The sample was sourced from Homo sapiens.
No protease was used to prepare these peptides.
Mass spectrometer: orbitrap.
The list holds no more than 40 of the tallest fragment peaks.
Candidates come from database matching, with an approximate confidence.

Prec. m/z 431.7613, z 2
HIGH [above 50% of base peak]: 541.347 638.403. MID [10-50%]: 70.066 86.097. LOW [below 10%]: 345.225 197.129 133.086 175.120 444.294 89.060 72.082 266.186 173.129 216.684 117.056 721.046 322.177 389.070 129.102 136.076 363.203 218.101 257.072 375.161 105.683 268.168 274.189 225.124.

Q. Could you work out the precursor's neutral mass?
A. Mass (neutral) 861.508 Da, computed as (m/z − 1.00728) × 2.

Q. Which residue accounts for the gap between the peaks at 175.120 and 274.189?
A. The match is valine (V): gap 99.069, residue mass 99.068.

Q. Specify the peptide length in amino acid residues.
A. 8 residues.

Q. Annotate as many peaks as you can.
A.
y1: 175.120
y2: 274.189
y3: 345.225
y4: 444.294
y5: 541.347
y6: 638.403
b2: 225.124
b3: 322.177
a2: 197.129
int(PVA): 268.168
imm. P: 70.066
imm. V: 72.082
imm. L/I: 86.097

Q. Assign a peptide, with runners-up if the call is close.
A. (-17.03)-QLPPVAVR
Confidence: near certain
Other contenders: none close

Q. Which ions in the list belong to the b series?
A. b2 and b3.

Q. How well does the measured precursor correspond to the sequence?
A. Against the calculated m/z of 431.7609, the error is +0.9 ppm.